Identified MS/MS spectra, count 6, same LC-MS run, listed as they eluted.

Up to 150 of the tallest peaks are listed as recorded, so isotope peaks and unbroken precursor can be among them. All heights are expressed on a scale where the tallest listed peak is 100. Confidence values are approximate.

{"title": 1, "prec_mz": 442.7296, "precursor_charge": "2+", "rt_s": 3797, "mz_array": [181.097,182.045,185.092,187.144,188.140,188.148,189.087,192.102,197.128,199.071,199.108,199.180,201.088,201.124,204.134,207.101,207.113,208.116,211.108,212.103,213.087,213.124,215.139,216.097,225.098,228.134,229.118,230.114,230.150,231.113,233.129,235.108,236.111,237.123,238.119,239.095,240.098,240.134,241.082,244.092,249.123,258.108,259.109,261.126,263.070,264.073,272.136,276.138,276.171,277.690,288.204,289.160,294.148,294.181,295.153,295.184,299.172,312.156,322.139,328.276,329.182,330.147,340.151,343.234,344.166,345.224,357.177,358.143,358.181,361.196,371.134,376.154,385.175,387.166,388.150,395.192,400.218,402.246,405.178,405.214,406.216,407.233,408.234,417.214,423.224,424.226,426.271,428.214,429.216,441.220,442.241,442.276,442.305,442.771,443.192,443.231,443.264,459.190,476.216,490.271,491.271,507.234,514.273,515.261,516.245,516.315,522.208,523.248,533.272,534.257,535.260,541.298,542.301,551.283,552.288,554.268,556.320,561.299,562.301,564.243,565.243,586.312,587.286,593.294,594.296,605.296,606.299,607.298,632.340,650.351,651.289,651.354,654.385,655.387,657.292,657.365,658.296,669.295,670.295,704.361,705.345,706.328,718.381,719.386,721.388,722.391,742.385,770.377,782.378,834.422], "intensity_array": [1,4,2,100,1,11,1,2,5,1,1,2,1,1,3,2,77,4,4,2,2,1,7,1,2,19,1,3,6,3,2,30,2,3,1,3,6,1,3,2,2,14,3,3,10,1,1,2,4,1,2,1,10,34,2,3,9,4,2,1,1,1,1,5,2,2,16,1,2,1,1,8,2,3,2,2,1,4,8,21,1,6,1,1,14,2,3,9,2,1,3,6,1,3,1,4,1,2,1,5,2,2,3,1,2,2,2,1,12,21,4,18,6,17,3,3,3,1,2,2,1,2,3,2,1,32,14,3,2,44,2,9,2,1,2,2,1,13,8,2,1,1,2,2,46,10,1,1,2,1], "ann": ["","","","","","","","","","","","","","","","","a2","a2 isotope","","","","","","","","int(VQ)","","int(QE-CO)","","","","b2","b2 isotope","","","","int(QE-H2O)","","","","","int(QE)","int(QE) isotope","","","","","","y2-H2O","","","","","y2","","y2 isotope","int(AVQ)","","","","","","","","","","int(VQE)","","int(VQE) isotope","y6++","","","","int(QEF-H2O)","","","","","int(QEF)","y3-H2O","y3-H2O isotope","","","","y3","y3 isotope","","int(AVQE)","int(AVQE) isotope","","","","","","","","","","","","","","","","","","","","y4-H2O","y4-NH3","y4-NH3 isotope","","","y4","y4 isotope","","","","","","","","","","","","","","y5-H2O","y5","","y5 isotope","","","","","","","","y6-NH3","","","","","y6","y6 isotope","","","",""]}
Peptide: YAVQEFK
Posterior probability: 0.99
Further peaks fit a co-eluting peptide: TIDM(ox)LM(ox)K (2+, m/z 442.22): b2 215.139, y2 294.148, y3 407.233, y4 554.268, y5 669.295, y6 782.378

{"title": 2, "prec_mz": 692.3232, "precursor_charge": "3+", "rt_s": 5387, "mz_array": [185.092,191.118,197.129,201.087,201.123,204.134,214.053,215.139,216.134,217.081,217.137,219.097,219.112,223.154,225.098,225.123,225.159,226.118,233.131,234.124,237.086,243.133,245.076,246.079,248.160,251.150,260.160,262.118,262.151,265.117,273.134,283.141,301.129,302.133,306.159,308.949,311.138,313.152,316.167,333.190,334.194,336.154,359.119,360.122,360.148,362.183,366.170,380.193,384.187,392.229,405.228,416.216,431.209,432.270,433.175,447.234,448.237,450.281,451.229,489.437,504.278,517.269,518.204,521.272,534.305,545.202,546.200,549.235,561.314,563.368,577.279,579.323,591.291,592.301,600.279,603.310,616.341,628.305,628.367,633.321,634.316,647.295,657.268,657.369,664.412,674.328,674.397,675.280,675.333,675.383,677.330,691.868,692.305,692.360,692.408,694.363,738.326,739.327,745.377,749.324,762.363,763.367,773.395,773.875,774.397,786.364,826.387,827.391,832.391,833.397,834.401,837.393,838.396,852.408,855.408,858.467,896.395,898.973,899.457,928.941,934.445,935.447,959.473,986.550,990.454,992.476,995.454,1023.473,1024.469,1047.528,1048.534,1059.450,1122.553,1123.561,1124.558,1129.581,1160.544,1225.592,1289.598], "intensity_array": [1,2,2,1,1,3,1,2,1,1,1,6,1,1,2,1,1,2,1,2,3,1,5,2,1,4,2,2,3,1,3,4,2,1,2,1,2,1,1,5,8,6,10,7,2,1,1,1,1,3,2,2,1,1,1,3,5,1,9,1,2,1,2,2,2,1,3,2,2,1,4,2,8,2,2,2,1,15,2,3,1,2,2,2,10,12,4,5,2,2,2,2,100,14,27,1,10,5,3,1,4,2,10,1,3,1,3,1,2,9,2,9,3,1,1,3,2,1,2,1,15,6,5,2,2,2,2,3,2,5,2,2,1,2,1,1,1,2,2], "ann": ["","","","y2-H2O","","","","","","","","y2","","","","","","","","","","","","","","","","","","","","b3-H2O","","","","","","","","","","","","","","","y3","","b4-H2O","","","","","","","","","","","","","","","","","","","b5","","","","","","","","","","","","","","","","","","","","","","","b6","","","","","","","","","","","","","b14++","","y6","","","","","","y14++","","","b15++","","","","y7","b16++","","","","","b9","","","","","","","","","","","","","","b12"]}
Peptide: GDKTM(ox)KPTDEGLKEYFAE
Posterior probability: 0.90
Further peaks fit a co-eluting peptide: ASSNWVM(ox)GEVMR (2+, m/z 691.81): y2 306.159, y3 405.228, y5 591.291, y6 738.326, y8 1023.473

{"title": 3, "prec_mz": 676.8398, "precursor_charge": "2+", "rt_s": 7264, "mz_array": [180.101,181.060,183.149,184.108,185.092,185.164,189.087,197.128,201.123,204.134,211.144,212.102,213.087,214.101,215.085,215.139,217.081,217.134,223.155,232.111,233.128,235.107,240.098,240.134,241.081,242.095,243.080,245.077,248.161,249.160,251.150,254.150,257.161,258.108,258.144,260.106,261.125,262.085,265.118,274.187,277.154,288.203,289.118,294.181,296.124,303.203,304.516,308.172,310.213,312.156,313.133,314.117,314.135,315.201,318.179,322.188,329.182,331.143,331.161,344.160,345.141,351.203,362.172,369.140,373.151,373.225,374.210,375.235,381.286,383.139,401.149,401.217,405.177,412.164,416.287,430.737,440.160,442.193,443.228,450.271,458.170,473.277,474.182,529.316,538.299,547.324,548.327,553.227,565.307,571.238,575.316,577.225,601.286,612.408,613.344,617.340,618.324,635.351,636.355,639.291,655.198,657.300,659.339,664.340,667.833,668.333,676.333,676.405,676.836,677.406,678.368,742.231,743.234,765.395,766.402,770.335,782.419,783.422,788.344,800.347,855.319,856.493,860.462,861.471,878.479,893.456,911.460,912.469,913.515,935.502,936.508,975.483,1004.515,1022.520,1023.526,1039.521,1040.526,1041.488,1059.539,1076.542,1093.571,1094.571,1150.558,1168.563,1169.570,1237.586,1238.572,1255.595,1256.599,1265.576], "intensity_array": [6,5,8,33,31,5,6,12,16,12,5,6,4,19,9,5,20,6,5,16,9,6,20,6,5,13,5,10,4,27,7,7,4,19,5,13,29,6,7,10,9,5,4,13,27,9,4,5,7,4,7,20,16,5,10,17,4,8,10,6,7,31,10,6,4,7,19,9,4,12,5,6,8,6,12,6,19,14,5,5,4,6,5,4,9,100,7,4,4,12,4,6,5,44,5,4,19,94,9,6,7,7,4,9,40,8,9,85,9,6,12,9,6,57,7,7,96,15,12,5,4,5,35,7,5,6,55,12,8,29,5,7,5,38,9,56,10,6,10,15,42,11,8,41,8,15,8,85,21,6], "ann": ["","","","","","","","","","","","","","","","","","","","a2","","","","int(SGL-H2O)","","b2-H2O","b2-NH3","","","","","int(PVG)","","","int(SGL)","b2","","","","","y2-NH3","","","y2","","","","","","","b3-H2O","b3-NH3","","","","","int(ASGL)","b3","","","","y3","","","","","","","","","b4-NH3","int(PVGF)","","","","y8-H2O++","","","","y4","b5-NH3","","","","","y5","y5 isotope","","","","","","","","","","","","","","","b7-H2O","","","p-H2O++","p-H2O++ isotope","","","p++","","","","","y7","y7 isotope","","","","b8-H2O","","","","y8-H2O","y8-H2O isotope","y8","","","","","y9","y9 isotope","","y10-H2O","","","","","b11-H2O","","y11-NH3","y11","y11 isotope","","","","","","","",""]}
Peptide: QMASGLSMPVGFK
Posterior probability: 0.99

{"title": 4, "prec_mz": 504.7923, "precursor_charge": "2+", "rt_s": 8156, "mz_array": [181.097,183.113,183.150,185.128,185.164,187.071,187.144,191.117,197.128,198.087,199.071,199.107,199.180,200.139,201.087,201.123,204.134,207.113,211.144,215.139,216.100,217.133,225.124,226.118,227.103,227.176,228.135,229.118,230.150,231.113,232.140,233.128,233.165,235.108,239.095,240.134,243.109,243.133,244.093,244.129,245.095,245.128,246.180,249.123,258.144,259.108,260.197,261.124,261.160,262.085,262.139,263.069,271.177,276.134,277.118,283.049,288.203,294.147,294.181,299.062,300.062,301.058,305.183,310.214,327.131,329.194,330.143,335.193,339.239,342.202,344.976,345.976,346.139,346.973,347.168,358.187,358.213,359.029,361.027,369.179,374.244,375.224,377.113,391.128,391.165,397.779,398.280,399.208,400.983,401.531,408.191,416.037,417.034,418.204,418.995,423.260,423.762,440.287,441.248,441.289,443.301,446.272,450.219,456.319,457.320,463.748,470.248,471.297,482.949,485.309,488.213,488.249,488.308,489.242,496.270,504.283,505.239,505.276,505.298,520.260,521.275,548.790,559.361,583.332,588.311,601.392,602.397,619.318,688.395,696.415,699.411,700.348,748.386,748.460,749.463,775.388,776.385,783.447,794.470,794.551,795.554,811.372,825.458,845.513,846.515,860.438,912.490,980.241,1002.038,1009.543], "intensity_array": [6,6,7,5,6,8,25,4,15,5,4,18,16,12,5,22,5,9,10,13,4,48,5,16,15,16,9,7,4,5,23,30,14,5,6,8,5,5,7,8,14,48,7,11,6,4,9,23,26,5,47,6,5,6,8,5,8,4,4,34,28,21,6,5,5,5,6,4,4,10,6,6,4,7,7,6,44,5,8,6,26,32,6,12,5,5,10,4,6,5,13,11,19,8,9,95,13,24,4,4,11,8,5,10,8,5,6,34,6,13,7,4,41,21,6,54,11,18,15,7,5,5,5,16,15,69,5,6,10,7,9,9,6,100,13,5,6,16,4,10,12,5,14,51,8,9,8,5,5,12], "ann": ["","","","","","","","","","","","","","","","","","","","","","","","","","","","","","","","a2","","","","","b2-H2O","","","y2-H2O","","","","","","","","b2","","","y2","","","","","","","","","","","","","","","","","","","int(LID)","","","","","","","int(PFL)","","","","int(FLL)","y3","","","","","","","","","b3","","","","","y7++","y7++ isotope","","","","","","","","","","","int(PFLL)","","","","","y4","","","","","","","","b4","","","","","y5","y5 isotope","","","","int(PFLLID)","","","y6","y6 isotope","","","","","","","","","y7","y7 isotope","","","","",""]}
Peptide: YPFLLIDK
Posterior probability: 0.99

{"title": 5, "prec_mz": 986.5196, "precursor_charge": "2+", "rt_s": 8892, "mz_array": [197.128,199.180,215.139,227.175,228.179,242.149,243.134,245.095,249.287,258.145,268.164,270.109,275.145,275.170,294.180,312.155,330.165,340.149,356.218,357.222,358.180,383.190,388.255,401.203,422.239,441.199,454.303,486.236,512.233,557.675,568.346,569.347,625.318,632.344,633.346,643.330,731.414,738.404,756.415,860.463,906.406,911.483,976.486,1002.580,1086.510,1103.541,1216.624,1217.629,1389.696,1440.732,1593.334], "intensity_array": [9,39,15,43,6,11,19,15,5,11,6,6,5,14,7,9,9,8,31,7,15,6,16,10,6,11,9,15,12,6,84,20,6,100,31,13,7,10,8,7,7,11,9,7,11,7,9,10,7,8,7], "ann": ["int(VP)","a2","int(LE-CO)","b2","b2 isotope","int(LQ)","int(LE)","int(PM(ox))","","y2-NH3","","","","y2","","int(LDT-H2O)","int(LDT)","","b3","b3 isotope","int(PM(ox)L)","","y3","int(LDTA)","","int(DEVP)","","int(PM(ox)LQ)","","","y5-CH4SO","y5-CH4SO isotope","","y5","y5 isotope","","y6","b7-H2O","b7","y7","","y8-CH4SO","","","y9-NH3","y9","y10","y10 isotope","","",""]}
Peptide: ILELDTALQDEVPM(ox)LQK
Posterior probability: 0.99

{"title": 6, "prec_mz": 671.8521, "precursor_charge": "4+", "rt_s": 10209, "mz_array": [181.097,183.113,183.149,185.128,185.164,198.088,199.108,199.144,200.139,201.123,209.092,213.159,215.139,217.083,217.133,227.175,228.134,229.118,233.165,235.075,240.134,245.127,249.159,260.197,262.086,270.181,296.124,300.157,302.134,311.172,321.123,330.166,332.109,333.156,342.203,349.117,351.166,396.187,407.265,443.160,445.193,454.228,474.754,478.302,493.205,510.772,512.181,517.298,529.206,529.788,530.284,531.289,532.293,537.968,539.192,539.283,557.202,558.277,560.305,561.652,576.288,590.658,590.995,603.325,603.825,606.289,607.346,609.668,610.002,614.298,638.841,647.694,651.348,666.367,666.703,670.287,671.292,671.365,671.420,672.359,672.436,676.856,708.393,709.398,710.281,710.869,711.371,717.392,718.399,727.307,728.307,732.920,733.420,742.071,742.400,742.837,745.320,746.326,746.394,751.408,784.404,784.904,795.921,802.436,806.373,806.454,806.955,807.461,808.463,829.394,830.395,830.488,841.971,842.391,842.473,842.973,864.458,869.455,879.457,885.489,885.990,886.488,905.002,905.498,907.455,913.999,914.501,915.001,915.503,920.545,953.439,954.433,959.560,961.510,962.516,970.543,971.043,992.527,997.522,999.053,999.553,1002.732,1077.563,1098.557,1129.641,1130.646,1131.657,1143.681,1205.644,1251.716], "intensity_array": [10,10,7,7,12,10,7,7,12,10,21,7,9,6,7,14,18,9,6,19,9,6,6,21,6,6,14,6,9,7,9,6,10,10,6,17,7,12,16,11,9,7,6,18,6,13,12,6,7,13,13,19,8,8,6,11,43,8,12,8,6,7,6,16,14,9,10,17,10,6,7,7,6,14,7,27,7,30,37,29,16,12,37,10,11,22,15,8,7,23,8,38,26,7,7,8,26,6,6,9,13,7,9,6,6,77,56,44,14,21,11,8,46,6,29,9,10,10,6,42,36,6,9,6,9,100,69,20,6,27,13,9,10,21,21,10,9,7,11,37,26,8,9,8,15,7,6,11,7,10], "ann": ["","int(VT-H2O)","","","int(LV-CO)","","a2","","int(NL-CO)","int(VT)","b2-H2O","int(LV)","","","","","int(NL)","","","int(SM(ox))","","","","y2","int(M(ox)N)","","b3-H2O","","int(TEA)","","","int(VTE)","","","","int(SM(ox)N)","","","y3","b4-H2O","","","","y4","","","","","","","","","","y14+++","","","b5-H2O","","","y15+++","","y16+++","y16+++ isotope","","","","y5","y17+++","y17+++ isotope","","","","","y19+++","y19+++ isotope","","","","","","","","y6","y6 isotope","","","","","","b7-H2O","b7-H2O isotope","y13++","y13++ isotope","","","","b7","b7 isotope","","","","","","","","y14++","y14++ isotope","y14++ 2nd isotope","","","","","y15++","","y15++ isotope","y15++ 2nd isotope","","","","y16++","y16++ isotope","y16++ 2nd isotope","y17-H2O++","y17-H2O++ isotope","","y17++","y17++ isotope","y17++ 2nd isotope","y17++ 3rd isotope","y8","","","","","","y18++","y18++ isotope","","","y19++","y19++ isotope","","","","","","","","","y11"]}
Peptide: EPSM(ox)NLGLGSAFGRPPHLVTEAFLK
Posterior probability: 0.99
Further peaks fit a co-eluting peptide: FMLHYNFPPFSVGEIGR (3+, m/z 671.00): y5 531.289, y7 717.392, y8 864.458, b7 953.439, y9 961.510

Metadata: The sample was sourced from Chlorobaculum tepidum TLS. Label-free proteomics of the green sulfur bacterium Chlorobaculum tepidum at different metabolic states: sulfur production (10 h), start (20 h) and end (40 h) of sulfur consumption after incubation. Whole cell lysates and purified extracellular sulfur globules were analysed. Sample conditions: material: whole cell lysate; time: 20 hours post incubation. The proteins were cleaved with trypsin. Note that fragmentation was by HCD.